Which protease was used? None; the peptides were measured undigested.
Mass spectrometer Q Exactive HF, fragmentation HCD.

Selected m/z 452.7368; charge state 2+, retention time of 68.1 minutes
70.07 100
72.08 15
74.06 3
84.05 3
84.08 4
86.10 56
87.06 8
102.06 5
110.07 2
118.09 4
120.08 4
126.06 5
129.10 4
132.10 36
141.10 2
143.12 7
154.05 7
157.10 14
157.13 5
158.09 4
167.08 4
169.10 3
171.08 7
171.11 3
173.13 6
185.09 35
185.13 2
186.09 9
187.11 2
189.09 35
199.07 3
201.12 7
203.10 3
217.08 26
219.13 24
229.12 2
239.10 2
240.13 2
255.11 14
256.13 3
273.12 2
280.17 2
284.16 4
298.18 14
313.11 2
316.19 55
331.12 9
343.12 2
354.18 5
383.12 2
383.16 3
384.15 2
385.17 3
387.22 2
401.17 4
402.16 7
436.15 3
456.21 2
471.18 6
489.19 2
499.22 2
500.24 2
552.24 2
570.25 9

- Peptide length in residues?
  Its length is 9 residues.

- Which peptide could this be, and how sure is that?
  * SETTVAPSL (high, 99%)

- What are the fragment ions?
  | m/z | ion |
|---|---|
| 70.07 | imm. P |
| 72.08 | imm. V |
| 74.06 | imm. T |
| 84.05 | imm. E-H2O |
| 86.10 | imm. L/I |
| 102.06 | imm. E |
| 132.10 | y1 |
| 141.10 | internal AP-CO |
| 143.12 | internal VA-CO |
| 157.10 | internal PS-CO |
| 167.08 | internal PS-H2O |
| 169.10 | internal AP |
| 171.11 | internal VA |
| 185.09 | internal PS |
| 189.09 | a2 |
| 199.07 | b2-H2O |
| 201.12 | y2-H2O |
| 203.10 | internal TT |
| 217.08 | b2 |
| 219.13 | y2 |
| 256.13 | internal APS |
| 298.18 | y3-H2O |
| 316.19 | y3 |
| 387.22 | y4 |
| 401.17 | b4-H2O |
| 500.24 | b5-H2O |

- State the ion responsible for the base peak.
  You are looking at imm. P at m/z 70.07, which corresponds to the immonium ion of proline.